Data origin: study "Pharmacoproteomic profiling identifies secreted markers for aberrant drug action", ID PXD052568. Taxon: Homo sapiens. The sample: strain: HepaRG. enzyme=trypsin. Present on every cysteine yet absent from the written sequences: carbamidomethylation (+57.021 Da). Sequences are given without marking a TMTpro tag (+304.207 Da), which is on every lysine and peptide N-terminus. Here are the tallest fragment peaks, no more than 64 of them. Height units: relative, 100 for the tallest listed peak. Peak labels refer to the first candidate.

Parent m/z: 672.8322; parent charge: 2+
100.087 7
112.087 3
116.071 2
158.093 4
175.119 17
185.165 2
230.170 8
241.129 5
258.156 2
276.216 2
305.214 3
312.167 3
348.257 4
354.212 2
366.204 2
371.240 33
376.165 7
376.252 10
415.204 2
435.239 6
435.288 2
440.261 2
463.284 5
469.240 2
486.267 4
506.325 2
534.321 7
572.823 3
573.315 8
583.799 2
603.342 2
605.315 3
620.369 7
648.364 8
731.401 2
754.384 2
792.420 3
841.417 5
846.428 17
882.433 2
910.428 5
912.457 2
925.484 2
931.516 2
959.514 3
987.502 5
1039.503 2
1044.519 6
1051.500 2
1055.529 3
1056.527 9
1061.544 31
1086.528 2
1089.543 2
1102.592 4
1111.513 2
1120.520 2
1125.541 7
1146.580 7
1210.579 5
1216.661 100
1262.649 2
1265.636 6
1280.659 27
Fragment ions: [(175.119, "y1"), (435.239, "y3"), (376.252, "b1"), (463.284, "b2"), (534.321, "b3"), (648.364, "b4"), (910.428, "b6"), (158.093, "y1-NH3"), (258.156, "y2-CH4SO"), (371.240, "y3-CH4SO"), (486.267, "y4-CH4SO"), (731.401, "b5-CH4SO"), (846.428, "b6-CH4SO"), (959.514, "b7-CH4SO"), (348.257, "a1"), (435.288, "a2"), (506.325, "a3"), (620.369, "a4"), (882.433, "a6"), (112.087, "imm. R-NH3"), (305.214, "intact tag")]
Likeliest peptide: ASANM(ox)DLM(ox)R
Confidence: near certain, 99%
Theoretical neutral mass: 1343.6498 Da | Error: +0.0 ppm | Explained intensity: 33% | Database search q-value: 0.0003 | Organism: Homo sapiens